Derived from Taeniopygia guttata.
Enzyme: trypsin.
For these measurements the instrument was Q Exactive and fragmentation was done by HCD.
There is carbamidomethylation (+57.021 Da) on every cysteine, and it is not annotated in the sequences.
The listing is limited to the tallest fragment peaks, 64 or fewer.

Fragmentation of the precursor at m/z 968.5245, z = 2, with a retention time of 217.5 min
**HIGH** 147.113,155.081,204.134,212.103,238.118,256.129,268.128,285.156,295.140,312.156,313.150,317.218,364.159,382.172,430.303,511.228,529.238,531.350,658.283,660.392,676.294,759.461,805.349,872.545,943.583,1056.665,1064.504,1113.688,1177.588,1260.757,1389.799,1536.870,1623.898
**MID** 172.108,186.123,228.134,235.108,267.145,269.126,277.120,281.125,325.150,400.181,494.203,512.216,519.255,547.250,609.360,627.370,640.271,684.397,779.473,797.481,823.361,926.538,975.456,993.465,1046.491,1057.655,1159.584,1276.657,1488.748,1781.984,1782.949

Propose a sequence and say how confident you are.
GPGTSFEFGLAIVETLLGK (0.99)

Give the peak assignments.
147.113 (y1+); 155.081 (b2+); 186.123 (y2-H2O+); 204.134 (y2+); 212.103 (b3+); 235.108 (int(SF)); 238.118 (int(PGT-H2O)); 256.129 (int(PGT)); 277.120 (int(FE)); 285.156 (a4+); 295.140 (b4-H2O+); 313.150 (b4+); 317.218 (y3+); 382.172 (b5-H2O+); 400.181 (b5+); 430.303 (y4+); 519.255 (a6+); 529.238 (b6-H2O+); 531.350 (y5+); 547.250 (b6+); 658.283 (b7-H2O+); 660.392 (y6+); 676.294 (b7+); 759.461 (y7+); 805.349 (b8-H2O+); 823.361 (b8+); 872.545 (y8+); 943.583 (y9+); 975.456 (b10-H2O+); 993.465 (b10+); 1046.491 (b11-H2O+); 1056.665 (y10+); 1064.504 (b11+); 1113.688 (y11+); 1159.584 (b12-H2O+); 1177.588 (b12+); 1260.757 (y12+); 1276.657 (b13+); 1389.799 (y13+); 1488.748 (b15-H2O+); 1536.870 (y14+); 1623.898 (y15+)

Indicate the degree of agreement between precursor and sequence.
Calc. m/z 968.5249, error -0.5 ppm.

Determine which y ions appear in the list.
y1, y2, y3, y4, y5, y6, y7, y8, y9, y10, y11, y12, y13, y14 and y15.

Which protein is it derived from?
protein deglycase (PARK7, H0YWD3), residues 195 to 213.

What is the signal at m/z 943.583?
You are looking at y9+ at m/z 943.583, which corresponds to the last 9 residues (AIVETLLGK), charge 1+.